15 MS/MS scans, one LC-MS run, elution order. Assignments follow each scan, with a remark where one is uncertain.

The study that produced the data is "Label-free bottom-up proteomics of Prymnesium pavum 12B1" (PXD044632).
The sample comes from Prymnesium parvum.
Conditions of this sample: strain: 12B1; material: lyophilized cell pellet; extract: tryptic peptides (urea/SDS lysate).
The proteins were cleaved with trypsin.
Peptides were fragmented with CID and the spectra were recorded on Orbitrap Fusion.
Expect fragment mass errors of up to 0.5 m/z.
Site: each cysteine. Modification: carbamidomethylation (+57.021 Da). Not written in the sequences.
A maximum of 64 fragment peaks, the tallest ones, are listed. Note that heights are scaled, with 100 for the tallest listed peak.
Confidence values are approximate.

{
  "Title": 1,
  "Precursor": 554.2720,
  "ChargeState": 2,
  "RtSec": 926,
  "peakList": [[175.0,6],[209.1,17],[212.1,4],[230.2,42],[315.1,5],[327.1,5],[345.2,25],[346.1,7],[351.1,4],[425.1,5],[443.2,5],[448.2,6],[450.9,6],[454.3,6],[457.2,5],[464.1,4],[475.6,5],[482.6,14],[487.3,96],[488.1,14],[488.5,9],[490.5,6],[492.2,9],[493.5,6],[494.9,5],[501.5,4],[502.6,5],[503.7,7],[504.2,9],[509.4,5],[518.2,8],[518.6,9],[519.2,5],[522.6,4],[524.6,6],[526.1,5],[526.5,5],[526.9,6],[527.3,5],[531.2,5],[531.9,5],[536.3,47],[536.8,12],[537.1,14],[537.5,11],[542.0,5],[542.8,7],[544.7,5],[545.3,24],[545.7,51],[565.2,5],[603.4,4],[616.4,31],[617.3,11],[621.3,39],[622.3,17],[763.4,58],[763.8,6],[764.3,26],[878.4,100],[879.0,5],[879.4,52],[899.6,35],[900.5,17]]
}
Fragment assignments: y7 (878.4), y4 (487.3), y6 (763.4), prec-H2O++ (545.7), b2 (230.2), b5 (621.3), y5 (616.4), b3 (345.2), b5 13C (622.3), y4 13C (488.1), y5 13C (617.3), b4 (492.2), y1 (175.0), b2-H2O (212.1)
Match: TKDFEPSQR - 0.99

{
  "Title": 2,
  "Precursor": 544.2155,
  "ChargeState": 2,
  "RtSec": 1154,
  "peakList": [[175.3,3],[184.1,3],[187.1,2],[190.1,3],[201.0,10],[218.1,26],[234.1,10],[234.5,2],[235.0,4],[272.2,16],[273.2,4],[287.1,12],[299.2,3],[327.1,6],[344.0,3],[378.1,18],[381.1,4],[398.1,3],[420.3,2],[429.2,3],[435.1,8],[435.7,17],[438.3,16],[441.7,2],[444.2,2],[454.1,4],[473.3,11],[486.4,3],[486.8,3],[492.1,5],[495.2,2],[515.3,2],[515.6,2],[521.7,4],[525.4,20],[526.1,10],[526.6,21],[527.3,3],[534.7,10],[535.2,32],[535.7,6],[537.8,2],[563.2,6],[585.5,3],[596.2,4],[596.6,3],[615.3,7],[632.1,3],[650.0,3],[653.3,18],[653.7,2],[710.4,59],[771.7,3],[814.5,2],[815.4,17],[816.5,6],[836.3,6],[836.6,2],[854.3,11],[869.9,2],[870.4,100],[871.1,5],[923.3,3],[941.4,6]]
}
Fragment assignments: y9 (870.4), y8 (710.4), prec-H2O++ (535.2), b2 (218.1), y5 (525.4), b3 (378.1), y7 (653.3), y9++ (435.7), y4 (438.3), b9 (854.3), y2 (234.1), b2-NH3 (201.0), b4 (435.1), b6 (563.2), b10 (941.4), b9-H2O (836.3), b5 (492.1), y3 (381.1), y6 (596.2), b7-H2O (632.1), a2 (190.1), b10-H2O (923.3), y4-H2O (420.3)
Match: GCCGGASGFSK - 0.99

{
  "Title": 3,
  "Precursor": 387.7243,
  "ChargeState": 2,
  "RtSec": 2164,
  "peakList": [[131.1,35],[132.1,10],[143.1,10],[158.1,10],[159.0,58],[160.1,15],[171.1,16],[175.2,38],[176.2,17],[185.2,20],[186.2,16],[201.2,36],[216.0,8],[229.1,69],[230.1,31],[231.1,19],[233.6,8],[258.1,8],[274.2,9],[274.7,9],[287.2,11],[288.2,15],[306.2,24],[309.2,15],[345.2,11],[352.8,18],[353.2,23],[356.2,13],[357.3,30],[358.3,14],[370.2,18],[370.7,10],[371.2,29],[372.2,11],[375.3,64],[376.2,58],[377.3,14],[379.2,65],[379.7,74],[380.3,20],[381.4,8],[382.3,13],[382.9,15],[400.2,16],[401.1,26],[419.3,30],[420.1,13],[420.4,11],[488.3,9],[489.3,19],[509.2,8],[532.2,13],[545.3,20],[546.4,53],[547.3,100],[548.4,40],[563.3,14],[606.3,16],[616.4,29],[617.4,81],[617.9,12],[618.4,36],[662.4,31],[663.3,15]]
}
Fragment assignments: y3 (375.3), b2 (159.0), y1 (175.2), a2 (131.1), y6 (616.4), y5 (545.3), b5 (400.2), y2 (288.2), b4 (287.2), y1-NH3 (158.1), y4 (488.3)
Match: SAAGISLR - 0.99

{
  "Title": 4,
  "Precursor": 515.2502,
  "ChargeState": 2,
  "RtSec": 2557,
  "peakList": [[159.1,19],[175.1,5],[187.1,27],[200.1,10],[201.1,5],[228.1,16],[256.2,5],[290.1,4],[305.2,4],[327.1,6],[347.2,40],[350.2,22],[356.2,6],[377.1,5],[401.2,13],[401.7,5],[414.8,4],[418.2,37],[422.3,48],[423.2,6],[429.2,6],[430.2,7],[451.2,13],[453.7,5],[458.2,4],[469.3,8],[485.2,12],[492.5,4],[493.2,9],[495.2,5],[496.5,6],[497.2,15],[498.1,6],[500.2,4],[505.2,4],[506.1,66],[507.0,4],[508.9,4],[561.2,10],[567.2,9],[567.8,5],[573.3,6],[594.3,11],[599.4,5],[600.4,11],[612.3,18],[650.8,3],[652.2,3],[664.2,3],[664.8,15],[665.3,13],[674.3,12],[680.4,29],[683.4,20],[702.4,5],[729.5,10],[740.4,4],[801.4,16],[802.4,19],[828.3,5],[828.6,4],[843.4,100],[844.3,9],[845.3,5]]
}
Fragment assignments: y7 (843.4), prec-H2O++ (506.1), y7++ (422.3), y3 (347.2), y4 (418.2), y6 (680.4), b2 (187.1), b3 (350.2), b6 (683.4), a2 (159.1), b5 (612.3), b6-H2O (665.3), a4 (485.2), b5-H2O (594.3), y7 13C (844.3), y1 (175.1), b4-H2O (495.2), y5-NH3 (500.2), y2 (290.1), b7 (740.4)
Match: SVYYVAGDR - 0.99

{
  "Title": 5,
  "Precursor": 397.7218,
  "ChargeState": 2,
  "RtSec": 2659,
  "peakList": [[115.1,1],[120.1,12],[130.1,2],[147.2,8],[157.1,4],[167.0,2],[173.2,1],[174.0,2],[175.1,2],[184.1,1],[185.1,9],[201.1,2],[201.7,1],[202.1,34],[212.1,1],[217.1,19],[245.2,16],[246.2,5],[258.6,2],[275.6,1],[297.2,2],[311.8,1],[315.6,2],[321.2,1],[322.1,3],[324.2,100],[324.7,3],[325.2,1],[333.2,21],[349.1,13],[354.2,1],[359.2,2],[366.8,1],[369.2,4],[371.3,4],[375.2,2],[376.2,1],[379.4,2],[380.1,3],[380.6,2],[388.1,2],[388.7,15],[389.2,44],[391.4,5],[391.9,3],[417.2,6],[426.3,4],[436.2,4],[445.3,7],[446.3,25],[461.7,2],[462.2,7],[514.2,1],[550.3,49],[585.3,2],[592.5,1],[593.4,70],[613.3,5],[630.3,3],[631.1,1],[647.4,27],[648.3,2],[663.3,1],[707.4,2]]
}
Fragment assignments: y5 (593.4), prec-H2O++ (389.2), b2 (202.1), y4 (446.3), y3 (333.2), b3 (349.1), immonium F (120.1), b2-NH3 (185.1), y1 (147.2), b4-NH3 (445.3), b4 (462.2), y2 (246.2), b6-H2O (630.3), y1-NH3 (130.1), y5++ (297.2), a2 (174.0), y6 (707.4), b6-H2O 13C (631.1)
Match: SNFISVK - 0.99

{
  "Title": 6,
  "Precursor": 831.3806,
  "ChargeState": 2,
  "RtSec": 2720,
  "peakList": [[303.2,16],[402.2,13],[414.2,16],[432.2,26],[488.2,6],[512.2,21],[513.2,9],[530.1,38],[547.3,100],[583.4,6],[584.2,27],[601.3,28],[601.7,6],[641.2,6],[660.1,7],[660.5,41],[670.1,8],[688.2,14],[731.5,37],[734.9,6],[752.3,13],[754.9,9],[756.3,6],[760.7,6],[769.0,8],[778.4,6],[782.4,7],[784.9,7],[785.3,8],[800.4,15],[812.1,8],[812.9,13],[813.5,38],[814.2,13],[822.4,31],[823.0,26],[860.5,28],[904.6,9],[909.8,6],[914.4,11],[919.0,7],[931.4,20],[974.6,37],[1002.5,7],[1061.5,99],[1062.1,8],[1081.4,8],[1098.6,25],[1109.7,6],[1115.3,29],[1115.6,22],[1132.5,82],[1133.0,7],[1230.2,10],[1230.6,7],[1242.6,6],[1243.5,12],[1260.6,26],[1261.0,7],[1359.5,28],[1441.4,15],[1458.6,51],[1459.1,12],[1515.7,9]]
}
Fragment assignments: y5 (547.3), y10 (1061.5), y11 (1132.5), b14 (1458.6), y6 (660.5), b5 (530.1), y9 (974.6), y7 (731.5), prec-H2O++ (822.4), y8 (860.5), b13 (1359.5), b6 (601.3), b6-NH3 (584.2), y4 (432.2), y12 (1260.6), b11-NH3 (1098.6), b11 (1115.6), b5-H2O (512.2), b9 (931.4), y3 (303.2), y4-H2O (414.2), b7 (688.2), b4 (402.2), y14++ (752.3), y12-NH3 (1243.5), b9-NH3 (914.4), b15 (1515.7), b8-NH3 (785.3), b10 (1002.5), b12 (1230.6), y12-H2O (1242.6)
Match: ASNEQASNEAIDEVGK - 0.99

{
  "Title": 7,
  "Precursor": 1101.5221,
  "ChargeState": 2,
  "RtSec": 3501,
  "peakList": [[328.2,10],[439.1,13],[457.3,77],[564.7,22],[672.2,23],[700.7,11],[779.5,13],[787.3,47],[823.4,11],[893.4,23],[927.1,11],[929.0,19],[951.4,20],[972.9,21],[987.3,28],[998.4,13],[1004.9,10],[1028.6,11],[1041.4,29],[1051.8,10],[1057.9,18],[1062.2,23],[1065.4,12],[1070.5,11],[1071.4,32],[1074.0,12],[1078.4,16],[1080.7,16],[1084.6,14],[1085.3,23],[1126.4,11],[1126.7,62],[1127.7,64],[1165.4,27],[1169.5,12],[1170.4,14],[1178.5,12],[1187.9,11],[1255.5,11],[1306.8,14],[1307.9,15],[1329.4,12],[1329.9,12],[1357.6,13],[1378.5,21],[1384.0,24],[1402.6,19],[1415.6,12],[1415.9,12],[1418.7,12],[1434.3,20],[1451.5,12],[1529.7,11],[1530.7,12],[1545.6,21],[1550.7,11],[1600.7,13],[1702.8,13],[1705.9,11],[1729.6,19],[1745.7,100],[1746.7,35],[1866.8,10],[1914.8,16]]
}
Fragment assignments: b16 (1745.7), y5 (457.3), b7 (787.3), b16 13C (1746.7), b9 (987.3), b10-NH3 (1085.3), b6 (672.2), b14 (1545.6), y5-H2O (439.1), y15 (1530.7), b12 (1329.4), y14 (1415.6), y16++ (823.4), b20++ (1028.6)
Match: RSPSEDDSIDVQSETVPVGGK - 0.90

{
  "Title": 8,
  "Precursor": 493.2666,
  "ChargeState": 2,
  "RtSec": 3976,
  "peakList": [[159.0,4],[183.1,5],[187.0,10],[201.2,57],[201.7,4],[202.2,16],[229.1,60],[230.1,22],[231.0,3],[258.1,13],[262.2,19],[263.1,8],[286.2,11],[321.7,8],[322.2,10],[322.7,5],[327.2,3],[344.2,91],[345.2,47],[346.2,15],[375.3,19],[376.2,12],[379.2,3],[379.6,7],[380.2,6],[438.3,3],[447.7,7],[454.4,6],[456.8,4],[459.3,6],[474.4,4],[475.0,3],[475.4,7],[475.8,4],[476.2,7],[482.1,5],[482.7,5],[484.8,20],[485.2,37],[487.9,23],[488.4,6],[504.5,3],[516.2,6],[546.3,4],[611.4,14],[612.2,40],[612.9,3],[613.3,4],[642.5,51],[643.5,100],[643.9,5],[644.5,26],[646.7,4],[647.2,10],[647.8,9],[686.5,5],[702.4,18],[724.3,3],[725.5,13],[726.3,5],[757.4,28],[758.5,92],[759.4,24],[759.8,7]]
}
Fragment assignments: b3 (344.2), b2 (229.1), a2 (201.2), y6 (642.5), prec-NH3++ (485.2), y7 (757.4), y2 (262.2), y3 (375.3), b6 (611.4), y6++ (322.2), y4 (474.4), b7 (724.3)
Match: DLDPAVLSR - 0.95

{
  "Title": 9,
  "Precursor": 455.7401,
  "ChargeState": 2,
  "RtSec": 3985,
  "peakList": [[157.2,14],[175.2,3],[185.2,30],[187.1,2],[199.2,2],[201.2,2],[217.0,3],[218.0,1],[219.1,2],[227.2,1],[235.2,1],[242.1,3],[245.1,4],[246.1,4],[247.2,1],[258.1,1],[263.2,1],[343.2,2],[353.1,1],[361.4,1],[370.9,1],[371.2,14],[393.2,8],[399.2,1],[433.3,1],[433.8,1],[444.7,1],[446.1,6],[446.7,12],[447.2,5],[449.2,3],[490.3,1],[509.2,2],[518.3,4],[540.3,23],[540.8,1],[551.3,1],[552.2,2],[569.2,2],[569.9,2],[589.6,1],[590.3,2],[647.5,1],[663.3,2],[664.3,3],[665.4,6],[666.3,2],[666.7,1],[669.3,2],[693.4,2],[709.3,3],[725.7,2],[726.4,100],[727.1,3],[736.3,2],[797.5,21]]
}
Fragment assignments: y6 (726.4), b2 (185.2), y4 (540.3), y7 (797.5), b4 (371.2), a2 or y1-H2O (157.2), prec-H2O++ (446.7), y3 (393.2), b6 (665.4), b5 (518.3), y2 (246.1), b3 (242.1), y1 (175.2), y6-NH3 (709.3), y5 (669.3), b7 (736.3), b6 13C (666.3)
Match: IAGEFFAR - 0.99

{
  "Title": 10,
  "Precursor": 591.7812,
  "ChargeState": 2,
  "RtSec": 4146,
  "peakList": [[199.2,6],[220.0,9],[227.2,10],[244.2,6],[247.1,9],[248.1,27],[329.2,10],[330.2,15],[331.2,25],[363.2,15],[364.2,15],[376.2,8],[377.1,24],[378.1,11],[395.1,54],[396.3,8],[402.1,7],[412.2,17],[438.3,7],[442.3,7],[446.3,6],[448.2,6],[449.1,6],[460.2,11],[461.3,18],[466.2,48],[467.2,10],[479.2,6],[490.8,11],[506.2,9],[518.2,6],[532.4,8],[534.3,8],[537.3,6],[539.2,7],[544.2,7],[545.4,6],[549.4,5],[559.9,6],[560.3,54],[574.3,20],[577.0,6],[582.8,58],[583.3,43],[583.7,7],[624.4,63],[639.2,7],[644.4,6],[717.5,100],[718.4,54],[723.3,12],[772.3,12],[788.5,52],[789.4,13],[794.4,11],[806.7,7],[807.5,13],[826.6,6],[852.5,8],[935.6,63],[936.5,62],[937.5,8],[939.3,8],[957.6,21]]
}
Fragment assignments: y7 (717.5), y9 (935.6), prec-H2O++ (582.8), b3 (395.1), y7 13C (718.4), y8 (788.5), b4 (466.2), b2 (248.1), y3 (331.2), b3-H2O (377.1), y8 13C (789.4), y2-NH3 (227.2), b4 13C (467.2), a2 (220.0), b8 (852.5), b9 (939.3), b3 13C (396.3), y4 (402.1), a4 (438.3), b4-NH3 (449.1), b4-H2O (448.2), y2 (244.2), y5 (549.4)
Match: CSFAPAFASPK - 0.99

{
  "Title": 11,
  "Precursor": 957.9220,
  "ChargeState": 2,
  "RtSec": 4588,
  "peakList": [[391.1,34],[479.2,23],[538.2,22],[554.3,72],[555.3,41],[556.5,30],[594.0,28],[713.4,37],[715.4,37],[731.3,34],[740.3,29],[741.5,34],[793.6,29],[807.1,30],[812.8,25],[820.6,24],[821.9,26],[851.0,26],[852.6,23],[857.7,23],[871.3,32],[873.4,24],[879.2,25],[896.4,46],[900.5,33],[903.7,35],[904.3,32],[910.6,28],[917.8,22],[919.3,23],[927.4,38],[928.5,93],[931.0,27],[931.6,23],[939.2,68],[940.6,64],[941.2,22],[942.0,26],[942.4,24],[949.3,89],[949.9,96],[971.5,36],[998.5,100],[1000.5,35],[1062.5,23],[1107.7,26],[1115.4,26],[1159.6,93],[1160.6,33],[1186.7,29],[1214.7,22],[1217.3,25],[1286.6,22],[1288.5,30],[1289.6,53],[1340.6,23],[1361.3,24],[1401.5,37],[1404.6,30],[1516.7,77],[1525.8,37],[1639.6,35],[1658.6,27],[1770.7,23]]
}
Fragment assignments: y9 (998.5), prec-H2O++ (949.3), y4 (554.3), y8 (927.4), y12 (1401.5), y3 (391.1), b7-NH3 (740.3), b13 (1361.3), y15-H2O++ (820.6)
Match: AWAANNECATNSAYMLK - 0.90

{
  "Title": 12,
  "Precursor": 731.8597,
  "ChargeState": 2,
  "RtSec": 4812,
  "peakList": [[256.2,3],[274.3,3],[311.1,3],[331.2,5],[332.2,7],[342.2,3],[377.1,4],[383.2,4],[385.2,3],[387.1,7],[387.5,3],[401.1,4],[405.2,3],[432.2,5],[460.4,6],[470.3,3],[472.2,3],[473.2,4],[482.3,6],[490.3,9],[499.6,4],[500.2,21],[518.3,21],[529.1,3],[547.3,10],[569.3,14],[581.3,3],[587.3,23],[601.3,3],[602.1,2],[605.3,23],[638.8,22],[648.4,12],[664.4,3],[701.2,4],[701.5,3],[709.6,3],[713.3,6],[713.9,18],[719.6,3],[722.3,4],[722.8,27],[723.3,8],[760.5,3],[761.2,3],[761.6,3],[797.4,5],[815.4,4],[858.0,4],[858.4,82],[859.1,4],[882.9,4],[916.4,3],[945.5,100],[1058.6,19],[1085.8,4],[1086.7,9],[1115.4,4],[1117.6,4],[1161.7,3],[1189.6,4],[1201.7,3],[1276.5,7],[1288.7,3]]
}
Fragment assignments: y8 (945.5), y7 (858.4), prec-H2O++ (722.8), b6 (605.3), b6-H2O (587.3), y11++ (638.8), b5 (518.3), b5-H2O (500.2), y9 (1058.6), y5 (648.4), y4 (547.3), a5 (490.3), b4-H2O (387.1), b8-H2O (797.4), y3 (432.2), b8 (815.4), a4 (377.1), y10 (1189.6), y8++ (473.2), b3 (274.3), b4 (405.2), b9 (916.4), b3-H2O (256.2), b12 (1288.7)
Match: SVSMLSPLTDEQR - 0.99

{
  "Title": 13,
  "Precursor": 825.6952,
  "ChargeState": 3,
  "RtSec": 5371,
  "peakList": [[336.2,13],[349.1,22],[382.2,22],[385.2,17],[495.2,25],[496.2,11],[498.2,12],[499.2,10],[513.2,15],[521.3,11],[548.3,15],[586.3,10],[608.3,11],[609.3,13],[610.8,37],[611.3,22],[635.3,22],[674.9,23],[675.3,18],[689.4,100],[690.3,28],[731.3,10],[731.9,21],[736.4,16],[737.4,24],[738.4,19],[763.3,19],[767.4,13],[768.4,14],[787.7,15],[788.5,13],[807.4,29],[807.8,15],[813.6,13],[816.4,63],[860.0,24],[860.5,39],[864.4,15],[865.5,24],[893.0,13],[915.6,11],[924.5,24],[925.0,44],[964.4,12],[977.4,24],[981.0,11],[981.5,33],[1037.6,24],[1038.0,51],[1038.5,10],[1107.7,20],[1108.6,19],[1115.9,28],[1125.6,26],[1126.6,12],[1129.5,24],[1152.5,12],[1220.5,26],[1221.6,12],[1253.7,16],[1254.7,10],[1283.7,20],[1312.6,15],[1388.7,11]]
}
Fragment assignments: b14++ (807.4), y9 (977.4), y6 (635.3), y7++ (382.2), y7 (763.3), y5 (548.3), b12 (1312.6), b17++ (964.4)
Match: ILTSSGDMSCM(ox)LWDVQSGSQEK - 0.35; ILTSSGDM(ox)SCMLWDVQSGSQEK - 0.25

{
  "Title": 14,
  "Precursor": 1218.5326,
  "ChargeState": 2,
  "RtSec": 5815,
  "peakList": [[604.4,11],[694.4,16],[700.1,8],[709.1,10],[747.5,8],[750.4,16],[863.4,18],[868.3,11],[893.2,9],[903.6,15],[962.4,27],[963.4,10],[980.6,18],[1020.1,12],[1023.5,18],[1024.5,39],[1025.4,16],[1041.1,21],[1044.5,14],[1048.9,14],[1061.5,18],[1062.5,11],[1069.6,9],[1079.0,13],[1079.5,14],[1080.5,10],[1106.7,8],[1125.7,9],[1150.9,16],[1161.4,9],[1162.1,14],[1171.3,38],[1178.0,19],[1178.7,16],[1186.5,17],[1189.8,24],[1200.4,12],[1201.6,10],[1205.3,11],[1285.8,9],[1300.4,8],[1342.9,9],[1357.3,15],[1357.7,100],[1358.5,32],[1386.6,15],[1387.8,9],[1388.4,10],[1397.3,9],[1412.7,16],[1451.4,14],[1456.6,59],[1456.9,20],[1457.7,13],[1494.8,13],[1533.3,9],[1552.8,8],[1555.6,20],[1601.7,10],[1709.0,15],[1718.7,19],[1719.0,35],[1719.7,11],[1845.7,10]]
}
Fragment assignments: y12 (1357.7), y13 (1456.6), y9 (1024.5), y10 (1171.3), y15 (1719.0), y12 13C (1358.5), b9-H2O (962.4), y14 (1555.6), b10-H2O (1061.5), b9 (980.6), b8-H2O (863.4), y7 (750.4), b13 (1412.7), y9 13C (1025.4), b10 (1079.5), b10-H2O 13C (1062.5), b9-H2O 13C (963.4), b10 13C (1080.5), y11 (1300.4)
Match: TDGVDTEYVVGEFNCSCVGISK - 0.90

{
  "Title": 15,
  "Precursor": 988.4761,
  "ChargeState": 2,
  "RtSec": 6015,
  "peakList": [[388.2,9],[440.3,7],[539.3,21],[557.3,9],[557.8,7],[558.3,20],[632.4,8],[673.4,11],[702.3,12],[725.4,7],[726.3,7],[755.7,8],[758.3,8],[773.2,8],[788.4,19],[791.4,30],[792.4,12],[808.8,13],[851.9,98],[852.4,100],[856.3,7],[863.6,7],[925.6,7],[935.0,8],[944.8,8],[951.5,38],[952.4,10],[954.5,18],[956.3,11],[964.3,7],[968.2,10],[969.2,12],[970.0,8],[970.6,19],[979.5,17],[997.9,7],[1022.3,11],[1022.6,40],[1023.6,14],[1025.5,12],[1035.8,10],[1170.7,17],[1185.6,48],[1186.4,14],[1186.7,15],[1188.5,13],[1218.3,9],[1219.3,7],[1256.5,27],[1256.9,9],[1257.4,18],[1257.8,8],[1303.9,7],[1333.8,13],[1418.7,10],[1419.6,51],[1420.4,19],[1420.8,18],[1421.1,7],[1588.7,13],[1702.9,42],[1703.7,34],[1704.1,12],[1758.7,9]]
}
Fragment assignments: y16++ (852.4), y13 (1419.6), y11 (1185.6), y16 (1702.9), y10 (1022.6), y9 (951.5), y16 13C (1703.7), b7 (791.4), y12 (1256.5), b5-H2O (539.3), y6 (558.3), y8 (788.4), y13 13C (1420.4), b8 (954.5), prec-H2O++ (979.5), b10-H2O (1170.7), y10 13C (1023.6), y11 13C (1186.4), b10 (1188.5), b14 (1588.7), b7 13C (792.4), b9 (1025.5), b6-H2O (702.3), y7 (673.4), b12 (1418.7), y9 13C (952.4), b5 (557.3), b16 (1758.7), y4 (388.2), b7-H2O (773.2), b4-H2O (440.3)
Match: LCPSVYAYAYDDGIGLAK - 0.99